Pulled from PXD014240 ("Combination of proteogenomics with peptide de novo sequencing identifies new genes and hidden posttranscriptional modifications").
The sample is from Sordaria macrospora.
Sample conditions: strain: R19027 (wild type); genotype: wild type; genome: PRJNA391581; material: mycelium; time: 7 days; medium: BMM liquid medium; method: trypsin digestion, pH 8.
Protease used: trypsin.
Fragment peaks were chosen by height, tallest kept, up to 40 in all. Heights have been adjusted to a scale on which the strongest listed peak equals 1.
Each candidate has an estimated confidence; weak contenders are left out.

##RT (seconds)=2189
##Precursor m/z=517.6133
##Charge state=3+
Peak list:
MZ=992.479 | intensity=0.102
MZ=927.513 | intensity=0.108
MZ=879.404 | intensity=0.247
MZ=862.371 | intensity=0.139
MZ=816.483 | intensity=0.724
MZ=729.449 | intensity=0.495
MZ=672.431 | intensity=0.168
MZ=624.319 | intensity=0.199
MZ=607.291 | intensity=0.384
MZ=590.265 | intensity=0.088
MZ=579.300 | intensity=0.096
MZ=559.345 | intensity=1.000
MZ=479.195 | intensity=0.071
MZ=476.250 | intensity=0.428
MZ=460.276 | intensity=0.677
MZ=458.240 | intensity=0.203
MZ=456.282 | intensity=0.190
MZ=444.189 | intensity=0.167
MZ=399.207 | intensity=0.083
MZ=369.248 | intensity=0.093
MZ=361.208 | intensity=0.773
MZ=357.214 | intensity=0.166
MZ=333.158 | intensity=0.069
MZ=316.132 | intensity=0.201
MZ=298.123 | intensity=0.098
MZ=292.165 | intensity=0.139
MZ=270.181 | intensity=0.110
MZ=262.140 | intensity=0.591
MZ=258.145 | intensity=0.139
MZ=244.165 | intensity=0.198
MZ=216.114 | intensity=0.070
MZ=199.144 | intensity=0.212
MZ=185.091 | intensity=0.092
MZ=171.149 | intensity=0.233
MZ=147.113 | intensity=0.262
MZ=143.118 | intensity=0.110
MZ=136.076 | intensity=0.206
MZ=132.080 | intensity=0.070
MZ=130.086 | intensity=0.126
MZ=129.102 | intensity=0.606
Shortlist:
1) KYPSMQSGIVVVDK [99%]
PTMs: none | Formula: C69H115N17O21S | Mass error: +0.4 ppm | Explained intensity: 90% | Bond coverage: 11 of 13 | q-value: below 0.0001 | Source protein: Uncharacterized protein (SMACR_06038, A0A8S8ZFW5) | Observed mass: 1549.818 Da
Peak identities:
y1	147.113
y2	262.140
y3	361.208
y4	460.276
y5	559.345
y6	672.431
y7	729.449
y8	816.483
b2	292.165
b4	476.250
b5	607.291
b8	879.404
b9	992.479
y1-H2O	129.102
y1-NH3	130.086
y9-NH3	927.513
b4-H2O	458.240
b5-NH3	590.265
b8-NH3	862.371
a5	579.300
VV-CO internal	171.149
PS internal	185.091
VV internal	199.144
SGI internal	258.145
GIV internal	270.181
PSM-H2O internal	298.123
PSM internal	316.132
SGIV internal	357.214
GIVV internal	369.248
PSMQ internal	444.189
YPSM internal	479.195
Y immonium	136.076